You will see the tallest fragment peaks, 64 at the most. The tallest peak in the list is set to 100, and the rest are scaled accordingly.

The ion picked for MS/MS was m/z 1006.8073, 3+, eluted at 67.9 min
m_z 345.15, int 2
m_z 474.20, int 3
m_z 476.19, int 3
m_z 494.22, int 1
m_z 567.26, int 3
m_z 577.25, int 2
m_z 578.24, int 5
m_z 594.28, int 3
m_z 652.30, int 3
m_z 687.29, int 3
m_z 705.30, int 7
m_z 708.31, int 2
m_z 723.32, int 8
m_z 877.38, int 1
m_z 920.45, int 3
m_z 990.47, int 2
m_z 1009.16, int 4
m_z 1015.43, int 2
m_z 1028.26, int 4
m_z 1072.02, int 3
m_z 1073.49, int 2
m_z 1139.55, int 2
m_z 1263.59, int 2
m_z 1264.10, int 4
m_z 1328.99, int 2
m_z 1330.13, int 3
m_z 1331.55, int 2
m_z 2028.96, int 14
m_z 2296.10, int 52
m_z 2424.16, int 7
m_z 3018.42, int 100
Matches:
#1 NFTMTQPGLPDTNIQDHSGYLQFEHK | weak
Precursor neutral mass: 3017.400 Da
Fragment annotation:
m_z 345.15, int 2, ann b(3)-H2O
m_z 474.20, int 3, ann unassigned
m_z 476.19, int 3, ann b(4)-H2O
m_z 494.22, int 1, ann unassigned
m_z 567.26, int 3, ann unassigned
m_z 577.25, int 2, ann b(5)-H2O
m_z 578.24, int 5, ann b(5)-NH3
m_z 594.28, int 3, ann unassigned
m_z 652.30, int 3, ann unassigned
m_z 687.29, int 3, ann unassigned
m_z 705.30, int 7, ann b(6)-H2O
m_z 708.31, int 2, ann unassigned
m_z 723.32, int 8, ann b(6)
m_z 877.38, int 1, ann b(8)
m_z 920.45, int 3, ann unassigned
m_z 990.47, int 2, ann b(9)
m_z 1009.16, int 4, ann unassigned
m_z 1015.43, int 2, ann unassigned
m_z 1028.26, int 4, ann unassigned
m_z 1072.02, int 3, ann unassigned
m_z 1073.49, int 2, ann unassigned
m_z 1139.55, int 2, ann y(20)-H2O²⁺
m_z 1263.59, int 2, ann unassigned
m_z 1264.10, int 4, ann unassigned
m_z 1328.99, int 2, ann unassigned
m_z 1330.13, int 3, ann unassigned
m_z 1331.55, int 2, ann unassigned
m_z 2028.96, int 14, ann y(17)
m_z 2296.10, int 52, ann y(20)
m_z 2424.16, int 7, ann y(21)
m_z 3018.42, int 100, ann precursor

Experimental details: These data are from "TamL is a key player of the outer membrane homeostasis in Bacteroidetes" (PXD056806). The sample is from Flavobacterium johnsoniae. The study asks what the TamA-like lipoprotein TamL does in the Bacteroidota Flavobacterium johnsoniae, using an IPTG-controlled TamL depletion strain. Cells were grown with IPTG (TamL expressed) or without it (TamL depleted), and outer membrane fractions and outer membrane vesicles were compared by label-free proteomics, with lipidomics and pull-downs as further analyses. Recorded for this sample: medium: CYE medium. Digestion protease: trypsin. Source instrument: timsTOF Pro.